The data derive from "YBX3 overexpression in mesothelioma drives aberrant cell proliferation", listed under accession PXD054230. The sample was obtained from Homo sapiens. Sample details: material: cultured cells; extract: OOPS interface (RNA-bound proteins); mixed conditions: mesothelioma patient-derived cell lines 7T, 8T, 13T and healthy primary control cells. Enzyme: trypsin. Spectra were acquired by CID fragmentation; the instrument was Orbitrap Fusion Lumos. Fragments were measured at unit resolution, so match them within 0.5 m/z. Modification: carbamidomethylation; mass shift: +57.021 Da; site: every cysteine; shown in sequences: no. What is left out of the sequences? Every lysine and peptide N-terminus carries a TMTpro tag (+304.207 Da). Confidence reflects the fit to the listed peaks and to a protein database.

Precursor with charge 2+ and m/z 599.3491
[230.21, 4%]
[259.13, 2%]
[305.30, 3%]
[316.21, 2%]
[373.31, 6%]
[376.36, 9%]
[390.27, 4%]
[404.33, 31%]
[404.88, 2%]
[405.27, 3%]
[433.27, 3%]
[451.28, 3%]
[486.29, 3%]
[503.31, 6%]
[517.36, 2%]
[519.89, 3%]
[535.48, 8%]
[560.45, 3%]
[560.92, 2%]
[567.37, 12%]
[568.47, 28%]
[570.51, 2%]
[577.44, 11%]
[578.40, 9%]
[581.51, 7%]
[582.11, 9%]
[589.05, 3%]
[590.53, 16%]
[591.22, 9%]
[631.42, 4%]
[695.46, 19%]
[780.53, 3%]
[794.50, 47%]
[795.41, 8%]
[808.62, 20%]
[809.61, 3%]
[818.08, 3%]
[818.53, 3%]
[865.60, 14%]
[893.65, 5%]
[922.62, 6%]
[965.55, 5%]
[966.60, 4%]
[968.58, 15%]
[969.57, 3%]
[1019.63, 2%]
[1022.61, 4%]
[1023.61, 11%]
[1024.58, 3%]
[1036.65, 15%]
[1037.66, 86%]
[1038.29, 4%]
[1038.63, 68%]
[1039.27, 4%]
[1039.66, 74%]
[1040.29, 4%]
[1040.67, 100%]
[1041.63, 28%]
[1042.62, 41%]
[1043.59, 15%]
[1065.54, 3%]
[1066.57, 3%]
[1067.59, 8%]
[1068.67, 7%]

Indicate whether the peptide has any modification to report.
No, none to report.

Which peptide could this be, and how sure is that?
#1 VYQLGGTR	0.99

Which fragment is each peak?
y2-NH3 259.13
y4-NH3 373.31
a1 376.36
y4 390.27
b1 404.33
y5-NH3 486.29
y5 503.31
b2 567.37
precursor-H2O++ 590.53
precursor-NH3++ 591.22
y6 631.42
b3 695.46
a4 780.53
y7 794.50
y7 iso1 795.41
b4 808.62
b4 iso1 809.61
b5 865.60
b6 922.62
b7 1023.61
b7 iso1 1024.58

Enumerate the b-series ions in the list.
b1, b2, b3, b4, b5, b6 and b7.